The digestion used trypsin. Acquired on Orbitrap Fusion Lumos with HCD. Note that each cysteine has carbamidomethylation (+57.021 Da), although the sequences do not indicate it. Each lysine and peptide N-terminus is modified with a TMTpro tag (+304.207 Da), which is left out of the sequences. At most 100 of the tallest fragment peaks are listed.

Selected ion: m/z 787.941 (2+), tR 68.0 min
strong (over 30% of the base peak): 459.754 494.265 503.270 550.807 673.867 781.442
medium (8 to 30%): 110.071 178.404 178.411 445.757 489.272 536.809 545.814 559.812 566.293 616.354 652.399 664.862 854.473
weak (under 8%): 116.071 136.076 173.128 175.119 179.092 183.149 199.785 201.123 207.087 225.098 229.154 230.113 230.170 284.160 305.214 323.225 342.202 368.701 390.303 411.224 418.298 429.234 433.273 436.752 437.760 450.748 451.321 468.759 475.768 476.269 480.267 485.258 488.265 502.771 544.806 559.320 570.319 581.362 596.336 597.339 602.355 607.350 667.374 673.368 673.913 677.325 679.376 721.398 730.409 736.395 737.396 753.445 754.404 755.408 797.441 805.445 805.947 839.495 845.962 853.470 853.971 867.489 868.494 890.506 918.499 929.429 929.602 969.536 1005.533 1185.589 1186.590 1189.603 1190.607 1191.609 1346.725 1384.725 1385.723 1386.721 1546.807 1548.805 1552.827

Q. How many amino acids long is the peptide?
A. The peptide has 11 residues.

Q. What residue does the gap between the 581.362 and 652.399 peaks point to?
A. The two peaks differ by 71.037; this matches alanine (A), residue mass 71.037.

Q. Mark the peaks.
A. 116.071 y(1) | 229.154 y(2) | 418.298 b(1) | 581.362 b(2) | 652.399 b(3) | 781.442 b(4) | 918.499 b(5) | 459.754 b(5)^2+ | 1005.533 b(6) | 503.270 b(6)^2+ | 559.812 b(7)^2+ | 616.354 b(8)^2+ | 1346.725 b(9) | 673.867 b(9)^2+ | 730.409 b(10)^2+ | 450.748 b(5)-H2O^2+ | 494.265 b(6)-H2O^2+ | 550.807 b(7)-H2O^2+ | 607.350 b(8)-H2O^2+ | 664.862 b(9)-H2O^2+ | 721.398 b(10)-H2O^2+ | 390.303 a(1) | 753.445 a(4) | 890.506 a(5) | 173.128 int(SL-CO) | 201.123 int(SL) | 207.087 int(HS-H2O) | 225.098 int(HS) | 342.202 int(LLD) | 429.234 int(SLLD) | 110.071 imm(H) | 136.076 imm(Y) | 305.214 whole tag

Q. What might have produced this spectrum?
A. LYAEHSLLDLP
Reliability: very strong, 99%

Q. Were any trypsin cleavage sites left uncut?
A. It has none.

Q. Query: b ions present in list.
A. b1, b2, b3, b4, b5, b6, b7, b8, b9 and b10.

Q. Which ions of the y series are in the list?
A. y1 and y2.